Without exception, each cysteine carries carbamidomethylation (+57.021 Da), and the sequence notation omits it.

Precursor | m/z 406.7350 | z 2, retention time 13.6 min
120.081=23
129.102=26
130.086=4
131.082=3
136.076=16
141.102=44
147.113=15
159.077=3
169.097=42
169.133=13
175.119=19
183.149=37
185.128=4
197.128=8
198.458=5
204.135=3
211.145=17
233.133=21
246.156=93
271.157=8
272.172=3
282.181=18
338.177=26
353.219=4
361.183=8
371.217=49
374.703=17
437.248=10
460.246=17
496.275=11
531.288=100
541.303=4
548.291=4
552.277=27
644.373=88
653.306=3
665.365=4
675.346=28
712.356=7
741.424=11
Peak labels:
175.119: y1 +R
246.156: y2 +A
361.183: y3 +D
460.246: y4 +V
531.288: y5 +A
644.373: y6 +L
741.424: y7 +P
371.217: y7++
169.097: b2 +AP
282.181: b3 +L
353.219: b4 +A
141.102: a2
183.149: PL-CO internal
185.128: LA internal
211.145: PL internal
496.275: PLAVD internal
Candidate: APLAVDAR
ID confidence: 99%
Share of listed intensity explained: 67%; Bond coverage: 7 of 7; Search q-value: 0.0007; Precursor neutral mass: 811.455 Da; Order taken from the database: none

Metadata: Proteins were proteolysed with trypsin. Fragmentation: HCD.